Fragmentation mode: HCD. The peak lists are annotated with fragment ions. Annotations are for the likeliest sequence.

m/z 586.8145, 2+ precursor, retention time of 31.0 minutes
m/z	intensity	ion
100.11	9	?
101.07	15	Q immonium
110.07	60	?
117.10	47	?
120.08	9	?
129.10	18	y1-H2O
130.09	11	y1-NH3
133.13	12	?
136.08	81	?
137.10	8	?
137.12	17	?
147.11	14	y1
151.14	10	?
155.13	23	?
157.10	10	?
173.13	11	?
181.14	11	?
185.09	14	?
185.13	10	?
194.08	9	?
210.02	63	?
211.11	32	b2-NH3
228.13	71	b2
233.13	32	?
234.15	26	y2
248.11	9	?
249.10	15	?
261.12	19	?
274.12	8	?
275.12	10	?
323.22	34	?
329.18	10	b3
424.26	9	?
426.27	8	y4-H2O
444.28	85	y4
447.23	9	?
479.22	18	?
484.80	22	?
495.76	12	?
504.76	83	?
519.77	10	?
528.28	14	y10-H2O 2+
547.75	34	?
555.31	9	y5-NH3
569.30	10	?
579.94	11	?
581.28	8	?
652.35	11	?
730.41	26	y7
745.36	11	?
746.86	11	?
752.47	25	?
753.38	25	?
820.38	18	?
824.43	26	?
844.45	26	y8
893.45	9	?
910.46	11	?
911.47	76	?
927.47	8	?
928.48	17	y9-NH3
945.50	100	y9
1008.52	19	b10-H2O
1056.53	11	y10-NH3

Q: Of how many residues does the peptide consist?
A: Residue count: 11.

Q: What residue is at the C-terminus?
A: Lysine (K).

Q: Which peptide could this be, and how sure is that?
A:
1) VQTNGTQPLSK (prob. 99%)

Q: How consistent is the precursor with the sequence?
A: The expected m/z is 586.8171, making the error -4.5 ppm.

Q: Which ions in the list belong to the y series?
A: y1, y2, y4, y7, y8 and y9.

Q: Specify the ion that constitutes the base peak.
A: At m/z 945.50: y9, corresponding to the last 9 residues (TNGTQPLSK), charge 1+.

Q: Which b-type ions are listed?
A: b2 and b3.